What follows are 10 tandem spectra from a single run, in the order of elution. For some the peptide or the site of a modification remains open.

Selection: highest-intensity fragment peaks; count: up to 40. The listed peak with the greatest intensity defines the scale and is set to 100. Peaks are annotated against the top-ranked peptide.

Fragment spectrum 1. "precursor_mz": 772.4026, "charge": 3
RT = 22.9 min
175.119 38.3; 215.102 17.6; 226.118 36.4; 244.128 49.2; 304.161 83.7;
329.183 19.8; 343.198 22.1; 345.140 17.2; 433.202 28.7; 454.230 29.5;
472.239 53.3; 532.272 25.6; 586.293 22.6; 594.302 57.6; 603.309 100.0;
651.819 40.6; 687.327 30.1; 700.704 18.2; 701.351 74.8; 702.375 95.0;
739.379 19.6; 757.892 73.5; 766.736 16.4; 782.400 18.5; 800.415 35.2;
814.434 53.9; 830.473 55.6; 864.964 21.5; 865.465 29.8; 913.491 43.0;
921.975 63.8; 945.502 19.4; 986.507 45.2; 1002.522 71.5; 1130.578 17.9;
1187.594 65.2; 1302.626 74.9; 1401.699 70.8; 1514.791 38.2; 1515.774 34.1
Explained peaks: y_1 (175.119) | b_2 (215.102) | int DK (244.128) | y_2 (304.161) | int NTI (329.183) | b_3 (343.198) | int ENT (345.140) | y_3 (433.202) | b_4-H2O (454.230) | b_4 (472.239) | y_4 (532.272) | y_11++ (594.302) | y_5 (603.309) | y_12++ (651.819) | b_6 (687.327) | y_19+++ (700.704) | y_13++ (701.351) | y_6 (702.375) | y_14++ (757.892) | b_7-H2O (782.400) | b_7 (800.415) | y_15++ (814.434) | y_7 (830.473) | y_16++ (864.964) | y_16++ isotope (865.465) | b_8 (913.491) | y_17++ (921.975) | y_8 (945.502) | y_18++ (986.507) | y_9 (1002.522) | y_10 (1130.578) | y_11 (1187.594) | y_12 (1302.626) | y_13 (1401.699) | y_14 (1514.791)
Interpretation: VDKENTIIVDGQGDKVAVEER isolated at M+1 (0.99)
Backbone bonds with an ion: 19 of 20
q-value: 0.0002

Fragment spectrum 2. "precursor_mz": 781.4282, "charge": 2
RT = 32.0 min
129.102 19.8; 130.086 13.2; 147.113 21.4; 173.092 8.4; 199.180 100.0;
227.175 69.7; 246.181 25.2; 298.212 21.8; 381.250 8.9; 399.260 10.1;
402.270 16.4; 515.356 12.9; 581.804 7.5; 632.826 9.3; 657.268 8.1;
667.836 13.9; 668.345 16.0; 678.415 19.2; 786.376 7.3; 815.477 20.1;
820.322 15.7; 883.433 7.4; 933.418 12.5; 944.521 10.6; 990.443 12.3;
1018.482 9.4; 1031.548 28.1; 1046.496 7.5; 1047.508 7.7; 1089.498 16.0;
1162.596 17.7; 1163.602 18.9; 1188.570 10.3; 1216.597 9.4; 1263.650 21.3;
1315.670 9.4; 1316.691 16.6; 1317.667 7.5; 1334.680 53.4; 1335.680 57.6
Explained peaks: y_1-H2O (129.102) | y_1-NH3 (130.086) | y_1 (147.113) | int AT (173.092) | a_2 (199.180) | b_2 (227.175) | y_2 (246.181) | b_3 (298.212) | b_4-H2O (381.250) | b_4 (399.260) | y_4 (402.270) | y_5 (515.356) | y_10++ (581.804) | y_12++ (667.836) | y_6 (678.415) | y_7 (815.477) | b_8 (883.433) | y_8 (944.521) | y_9 (1031.548) | b_9 (1046.496) | b_9 isotope (1047.508) | y_10 (1162.596) | y_10 isotope (1163.602) | b_11 (1216.597) | y_11 (1263.650) | b_12 (1315.670) | y_12 (1334.680) | y_12 isotope (1335.680)
Interpretation: IIATMSEHYIGVVK isolated at M+1 (0.99)
Backbone bonds with an ion: 12 of 13
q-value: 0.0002

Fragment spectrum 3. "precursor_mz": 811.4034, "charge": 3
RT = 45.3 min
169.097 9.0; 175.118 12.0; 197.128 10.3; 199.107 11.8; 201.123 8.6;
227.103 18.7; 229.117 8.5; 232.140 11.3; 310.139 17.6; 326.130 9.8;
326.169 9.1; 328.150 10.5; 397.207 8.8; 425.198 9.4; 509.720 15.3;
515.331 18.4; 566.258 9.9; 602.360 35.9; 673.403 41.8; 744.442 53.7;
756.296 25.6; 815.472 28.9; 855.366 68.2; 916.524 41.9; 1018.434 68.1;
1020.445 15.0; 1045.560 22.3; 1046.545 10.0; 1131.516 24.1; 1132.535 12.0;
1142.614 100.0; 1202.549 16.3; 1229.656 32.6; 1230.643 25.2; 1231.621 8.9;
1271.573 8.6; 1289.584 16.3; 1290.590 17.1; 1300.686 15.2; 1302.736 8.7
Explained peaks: y_1 (175.118) | int PE-CO (199.107) | int EV-CO (201.123) | int PE (227.103) | int EV (229.117) | y_2 (232.140) | int PET-H2O (310.139) | b_3 (326.130) | int PET (328.150) | b_4 (425.198) | b_9++ (509.720) | y_5 (515.331) | b_10++ (566.258) | y_6 (602.360) | y_7 (673.403) | y_8 (744.442) | b_7 (756.296) | y_9 (815.472) | b_8 (855.366) | y_10 (916.524) | b_9 (1018.434) | y_11 (1045.560) | b_10 (1131.516) | y_12 (1142.614) | b_11 (1202.549) | y_13 (1229.656) | b_12-H2O (1271.573) | b_12 (1289.584) | b_12 isotope (1290.590) | y_14 (1300.686)
Interpretation: MGHVDSEVYLASPETAAASAVLGR isolated at M+1 (0.99)
Backbone bonds with an ion: 17 of 23
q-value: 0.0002

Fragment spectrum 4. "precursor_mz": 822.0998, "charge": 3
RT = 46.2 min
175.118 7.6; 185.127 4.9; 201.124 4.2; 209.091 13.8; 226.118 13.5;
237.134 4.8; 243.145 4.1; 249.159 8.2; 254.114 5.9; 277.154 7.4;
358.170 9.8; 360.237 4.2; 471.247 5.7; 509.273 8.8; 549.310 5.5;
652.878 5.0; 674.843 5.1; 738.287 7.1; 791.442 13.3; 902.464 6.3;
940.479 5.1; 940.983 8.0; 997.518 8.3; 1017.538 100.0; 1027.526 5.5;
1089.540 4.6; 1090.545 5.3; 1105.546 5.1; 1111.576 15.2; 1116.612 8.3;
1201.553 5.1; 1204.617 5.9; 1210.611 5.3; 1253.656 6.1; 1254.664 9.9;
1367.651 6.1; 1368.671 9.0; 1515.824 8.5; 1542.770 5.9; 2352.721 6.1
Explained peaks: y_1 (175.118) | b_2-NH3 (226.118) | int HV (237.134) | b_2 (243.145) | b_3 (358.170) | b_4 (471.247) | y_8++ (509.273) | y_4 (549.310) | y_6 (791.442) | y_7-H2O (902.464) | y_15++ (940.479) | y_15++ isotope (940.983) | y_8 (1017.538) | y_9 (1116.612) | b_10 (1210.611) | y_10 (1253.656) | y_10 isotope (1254.664) | y_11 (1368.671)
Interpretation: NKDIIINHFDHVPELEFNLR isolated at M+1 (0.95) / NKDIIIN[Deamidated]HFDHVPELEFNLR (0.05)
Either deamidation, or the instrument picked a heavier isotope.
Backbone bonds with an ion: 11 of 19
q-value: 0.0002

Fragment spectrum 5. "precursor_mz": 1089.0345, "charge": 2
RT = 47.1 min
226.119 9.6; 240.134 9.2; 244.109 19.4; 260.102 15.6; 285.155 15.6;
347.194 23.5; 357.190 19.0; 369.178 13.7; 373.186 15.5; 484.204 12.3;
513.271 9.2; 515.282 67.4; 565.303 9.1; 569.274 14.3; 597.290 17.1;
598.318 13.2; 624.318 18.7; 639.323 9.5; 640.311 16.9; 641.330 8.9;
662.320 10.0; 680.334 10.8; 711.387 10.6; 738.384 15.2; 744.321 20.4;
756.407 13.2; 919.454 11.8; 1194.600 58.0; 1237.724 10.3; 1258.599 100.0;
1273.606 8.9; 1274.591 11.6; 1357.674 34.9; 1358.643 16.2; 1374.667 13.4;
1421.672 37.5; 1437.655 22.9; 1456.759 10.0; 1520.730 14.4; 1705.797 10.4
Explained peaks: int PQ (226.119) | int PAA (240.134) | b_2 (260.102) | int VNA (285.155) | y_3 (347.194) | int PAAE (369.178) | b_3 (373.186) | int PQEE (484.204) | y_5 (515.282) | b_5-NH3 (569.274) | int PQEEL (597.290) | y_6-CH4SO (598.318) | b_6-H2O (639.323) | b_6-NH3 (640.311) | y_6 (662.320) | b_7-H2O (738.384) | int PQEELM[Oxidation] (744.321) | b_7 (756.407) | b_8 (919.454) | y_11-CH4SO (1194.600) | y_11 (1258.599) | b_11 (1273.606) | y_12 (1421.672) | y_13 (1520.730) | y_15 (1705.797)
Interpretation: W[Oxidation]GLVNAVYPQEELM[Oxidation]PAAEK (0.70)

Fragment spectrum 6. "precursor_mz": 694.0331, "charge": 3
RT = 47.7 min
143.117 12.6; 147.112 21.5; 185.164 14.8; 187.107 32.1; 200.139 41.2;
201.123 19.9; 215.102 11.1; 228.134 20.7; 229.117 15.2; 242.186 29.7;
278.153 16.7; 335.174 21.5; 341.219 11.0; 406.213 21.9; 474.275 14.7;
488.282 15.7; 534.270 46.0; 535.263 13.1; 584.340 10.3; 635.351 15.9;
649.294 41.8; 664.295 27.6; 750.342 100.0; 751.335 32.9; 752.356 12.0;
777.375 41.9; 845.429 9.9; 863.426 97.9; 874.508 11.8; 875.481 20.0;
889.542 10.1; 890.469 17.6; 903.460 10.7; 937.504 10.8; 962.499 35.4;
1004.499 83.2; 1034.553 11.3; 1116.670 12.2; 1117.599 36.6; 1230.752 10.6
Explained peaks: y_1 (147.112) | a_2 (200.139) | b_2 (228.134) | int LK (242.186) | y_2 (278.153) | y_3 (335.174) | b_3 (341.219) | y_4 (406.213) | y_6 (534.270) | b_5 (584.340) | y_7 (649.294) | y_8 (750.342) | y_9-H2O (845.429) | y_9 (863.426) | y_10 (962.499) | b_9 (1004.499) | b_10 (1117.599)
Interpretation: NLLKDYGAELVLTDGAAGMK isolated at M+1 (0.99)
Backbone bonds with an ion: 13 of 19
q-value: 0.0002

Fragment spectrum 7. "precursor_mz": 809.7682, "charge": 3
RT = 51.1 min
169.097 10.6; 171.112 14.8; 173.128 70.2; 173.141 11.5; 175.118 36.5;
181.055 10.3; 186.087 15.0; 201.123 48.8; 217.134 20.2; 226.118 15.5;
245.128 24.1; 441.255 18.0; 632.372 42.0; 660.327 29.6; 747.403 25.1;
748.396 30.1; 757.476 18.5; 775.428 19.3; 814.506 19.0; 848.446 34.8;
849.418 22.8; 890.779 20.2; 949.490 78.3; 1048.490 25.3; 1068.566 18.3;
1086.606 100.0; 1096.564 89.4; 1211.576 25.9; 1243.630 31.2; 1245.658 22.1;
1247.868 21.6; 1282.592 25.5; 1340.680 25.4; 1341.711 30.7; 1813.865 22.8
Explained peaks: y_1 (175.118) | int PF-CO (217.134) | int PF (245.128) | y_6 (632.372) | y_7 (747.403) | b_7 (757.476) | y_8 (848.446) | y_9 (949.490) | b_11 (1086.606) | y_10 (1096.564) | y_11 (1243.630) | y_12 (1340.680)
Interpretation: RVVIFAAGTGNPFFTTDTTAALR isolated at M+1 (0.90)
Backbone bonds with an ion: 9 of 22
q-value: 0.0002

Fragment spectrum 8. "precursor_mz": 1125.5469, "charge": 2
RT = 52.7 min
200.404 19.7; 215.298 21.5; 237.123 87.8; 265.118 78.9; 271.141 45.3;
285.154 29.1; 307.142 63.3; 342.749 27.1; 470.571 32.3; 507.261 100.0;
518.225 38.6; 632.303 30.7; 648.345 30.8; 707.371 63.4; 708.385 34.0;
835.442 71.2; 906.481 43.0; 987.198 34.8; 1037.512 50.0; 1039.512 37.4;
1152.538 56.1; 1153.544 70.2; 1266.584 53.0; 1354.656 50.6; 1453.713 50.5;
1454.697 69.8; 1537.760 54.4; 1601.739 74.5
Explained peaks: a_2 (237.123) | b_2 (265.118) | int VGN (271.141) | int GNI (285.154) | y_2 (307.142) | y_4 (507.261) | b_5-NH3 (518.225) | b_6 (648.345) | y_6 (707.371) | y_8 (835.442) | y_9 (906.481) | y_10 (1037.512) | y_11 (1152.538) | y_11 isotope (1153.544) | y_14 (1453.713)
Interpretation: TYVGNIM[Oxidation]TSLDMAGASISLC[Carbamidomethyl]K isolated at M+2 (0.99)
Backbone bonds with an ion: 10 of 20
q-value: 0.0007

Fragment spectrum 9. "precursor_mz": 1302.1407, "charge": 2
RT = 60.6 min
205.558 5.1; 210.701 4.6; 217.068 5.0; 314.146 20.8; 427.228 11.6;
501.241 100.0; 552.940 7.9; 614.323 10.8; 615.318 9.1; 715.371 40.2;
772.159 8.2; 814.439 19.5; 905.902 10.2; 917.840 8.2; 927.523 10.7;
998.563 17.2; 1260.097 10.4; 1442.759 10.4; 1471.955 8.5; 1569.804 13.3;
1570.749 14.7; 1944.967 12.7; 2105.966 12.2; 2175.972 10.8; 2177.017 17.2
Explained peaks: b_3 (314.146) | b_4 (427.228) | y_4 (501.241) | y_5 (614.323) | y_6 (715.371) | y_7 (814.439) | y_8 (927.523) | y_9 (998.563) | y_14 (1569.804) | y_17 (1944.967)
Interpretation: NAQIAC[Carbamidomethyl]DFLQDNVDALVTIPNDR isolated at M+1 (0.70) / NAQIAC[Carbamidomethyl]DFLQDN[Deamidated]VDALVTIPNDR (0.15)
Either deamidation, or the instrument picked a heavier isotope.

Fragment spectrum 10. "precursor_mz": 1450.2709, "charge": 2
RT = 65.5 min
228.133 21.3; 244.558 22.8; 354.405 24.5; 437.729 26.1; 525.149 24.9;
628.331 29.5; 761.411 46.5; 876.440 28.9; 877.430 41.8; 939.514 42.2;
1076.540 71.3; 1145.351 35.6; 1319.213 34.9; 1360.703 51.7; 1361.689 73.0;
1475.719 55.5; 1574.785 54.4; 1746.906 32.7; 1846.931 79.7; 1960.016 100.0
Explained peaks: y_7 (761.411) | y_8 (876.440) | b_10 (939.514) | y_10 (1076.540) | y_13 (1360.703) | y_14 (1475.719) | y_15 (1574.785)
Interpretation: IPTPAGSTTILTAVVDGQVTVDQVNAAMK isolated at M+2 (0.90)
Backbone bonds with an ion: 7 of 28
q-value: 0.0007

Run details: Species in the dataset: Anaerostipes caccae and Pseudoramibacter alactolyticus. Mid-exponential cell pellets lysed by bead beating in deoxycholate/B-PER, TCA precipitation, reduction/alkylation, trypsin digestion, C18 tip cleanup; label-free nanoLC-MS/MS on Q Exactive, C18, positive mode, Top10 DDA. Sample details: material: cells; time: mid-exponential phase. The enzyme used for digestion was trypsin. How were the spectra acquired? On Q Exactive, using HCD.